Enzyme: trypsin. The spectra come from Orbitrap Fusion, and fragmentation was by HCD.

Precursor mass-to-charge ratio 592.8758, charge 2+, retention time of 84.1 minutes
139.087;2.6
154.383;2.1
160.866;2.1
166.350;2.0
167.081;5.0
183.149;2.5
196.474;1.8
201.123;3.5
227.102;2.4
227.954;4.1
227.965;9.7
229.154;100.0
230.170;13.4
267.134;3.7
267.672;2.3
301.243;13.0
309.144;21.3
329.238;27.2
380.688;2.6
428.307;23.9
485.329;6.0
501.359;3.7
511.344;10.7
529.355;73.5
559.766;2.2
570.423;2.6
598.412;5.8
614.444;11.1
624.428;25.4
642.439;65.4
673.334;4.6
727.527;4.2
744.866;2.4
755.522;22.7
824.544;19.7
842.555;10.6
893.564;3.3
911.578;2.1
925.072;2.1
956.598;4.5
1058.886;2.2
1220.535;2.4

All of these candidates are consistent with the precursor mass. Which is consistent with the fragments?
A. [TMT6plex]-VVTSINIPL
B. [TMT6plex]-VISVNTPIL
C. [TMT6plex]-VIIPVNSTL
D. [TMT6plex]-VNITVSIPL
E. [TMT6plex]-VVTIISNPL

Option: E; peptide: [TMT6plex]-VVTIISNPL. The b and y ion matches total 5 for A, 2 for B, 1 for C, 3 for D and 8 for E.

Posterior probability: 0.99
Ion assignments:
201.123	internal-VT
229.154	y(2)
230.170	whole tag
301.243	a(1)
329.238	b(1)
428.307	b(2)
501.359	a(3)
511.344	b(3)-H2O
529.355	b(3)
614.444	a(4)
624.428	b(4)-H2O
642.439	b(4)
727.527	a(5)
755.522	b(5)
824.544	b(6)-H2O
842.555	b(6)
956.598	b(7)